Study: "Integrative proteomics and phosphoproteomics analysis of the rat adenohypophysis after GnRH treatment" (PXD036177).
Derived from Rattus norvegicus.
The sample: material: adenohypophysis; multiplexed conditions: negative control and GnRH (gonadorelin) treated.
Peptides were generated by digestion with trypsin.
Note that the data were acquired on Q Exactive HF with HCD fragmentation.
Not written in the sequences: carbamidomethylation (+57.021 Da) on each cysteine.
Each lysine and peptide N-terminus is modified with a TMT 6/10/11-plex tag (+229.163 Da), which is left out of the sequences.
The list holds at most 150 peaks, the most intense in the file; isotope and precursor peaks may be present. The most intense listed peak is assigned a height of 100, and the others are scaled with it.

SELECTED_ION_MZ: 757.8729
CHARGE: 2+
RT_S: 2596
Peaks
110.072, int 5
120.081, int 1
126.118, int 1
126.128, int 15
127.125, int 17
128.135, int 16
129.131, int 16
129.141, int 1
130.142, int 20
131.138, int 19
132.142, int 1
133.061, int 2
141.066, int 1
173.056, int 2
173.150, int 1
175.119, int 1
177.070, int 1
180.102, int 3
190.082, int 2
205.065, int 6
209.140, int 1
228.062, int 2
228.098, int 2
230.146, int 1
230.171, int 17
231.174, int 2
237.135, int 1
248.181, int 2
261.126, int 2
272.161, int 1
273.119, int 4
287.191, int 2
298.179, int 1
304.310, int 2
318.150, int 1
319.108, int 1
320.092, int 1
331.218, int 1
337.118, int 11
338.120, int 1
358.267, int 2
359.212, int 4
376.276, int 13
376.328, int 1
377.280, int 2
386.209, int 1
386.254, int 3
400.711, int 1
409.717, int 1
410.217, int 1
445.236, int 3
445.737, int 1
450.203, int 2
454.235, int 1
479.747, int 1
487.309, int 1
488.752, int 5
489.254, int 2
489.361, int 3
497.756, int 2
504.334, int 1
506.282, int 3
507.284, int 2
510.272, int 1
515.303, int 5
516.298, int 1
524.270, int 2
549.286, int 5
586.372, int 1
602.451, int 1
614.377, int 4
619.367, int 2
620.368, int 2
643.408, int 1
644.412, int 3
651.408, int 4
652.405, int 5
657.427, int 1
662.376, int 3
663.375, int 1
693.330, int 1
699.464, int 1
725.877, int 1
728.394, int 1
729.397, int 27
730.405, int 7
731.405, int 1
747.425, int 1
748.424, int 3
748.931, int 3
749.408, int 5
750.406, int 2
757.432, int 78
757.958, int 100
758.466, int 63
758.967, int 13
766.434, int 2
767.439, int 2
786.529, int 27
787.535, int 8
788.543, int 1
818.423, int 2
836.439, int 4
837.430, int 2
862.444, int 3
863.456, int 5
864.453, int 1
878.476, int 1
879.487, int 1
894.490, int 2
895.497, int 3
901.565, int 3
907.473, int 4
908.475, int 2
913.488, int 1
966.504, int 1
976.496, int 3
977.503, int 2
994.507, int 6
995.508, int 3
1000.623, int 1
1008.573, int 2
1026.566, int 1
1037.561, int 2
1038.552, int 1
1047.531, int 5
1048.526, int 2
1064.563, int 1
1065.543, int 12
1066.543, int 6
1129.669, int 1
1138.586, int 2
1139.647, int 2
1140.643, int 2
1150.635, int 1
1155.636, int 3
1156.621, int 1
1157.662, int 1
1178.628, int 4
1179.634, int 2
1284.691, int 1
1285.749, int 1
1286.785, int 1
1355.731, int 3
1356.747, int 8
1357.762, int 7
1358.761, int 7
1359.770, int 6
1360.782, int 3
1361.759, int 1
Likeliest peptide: FGDLSSASAIM[Oxidation]GN [99%]
PTMs: oxidation on M11
Calculated mass: 1513.7285 Da
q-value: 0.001
Precursor neutral mass: 1513.731 Da
Peptide ends: one end was not made by the enzyme
Peak assignments: 120.081 = imm. F, 126.118 = tag reporter, 126.128 = tag reporter, 127.125 = tag reporter, 128.135 = tag reporter, 129.131 = tag reporter, 129.141 = tag reporter, 130.142 = tag reporter, 131.138 = tag reporter, 132.142 = tag reporter isotope, 133.061 = y1, 173.056 = y2-NH3, 190.082 = y2, 230.171 = tag ion, 231.174 = tag ion isotope, 272.161 = int(SAI), 273.119 = y3-CH4SO, 318.150 = int(IM[Oxidation]G), 319.108 = y3-H2O, 320.092 = y3-NH3, 337.118 = y3, 338.120 = y3 isotope, 450.203 = y4, 549.286 = b3, 662.376 = b4, 663.375 = b4 isotope, 725.877 = precursor-CH4SO++, 749.408 = b5, 750.406 = b5 isotope, 818.423 = b6-H2O, 836.439 = b6, 907.473 = b7, 908.475 = b7 isotope, 976.496 = b8-H2O, 977.503 = b8-H2O isotope, 994.507 = b8, 995.508 = b8 isotope, 1047.531 = b9-H2O, 1048.526 = b9-H2O isotope, 1065.543 = b9, 1066.543 = b9 isotope, 1150.635 = a10, 1178.628 = b10, 1179.634 = b10 isotope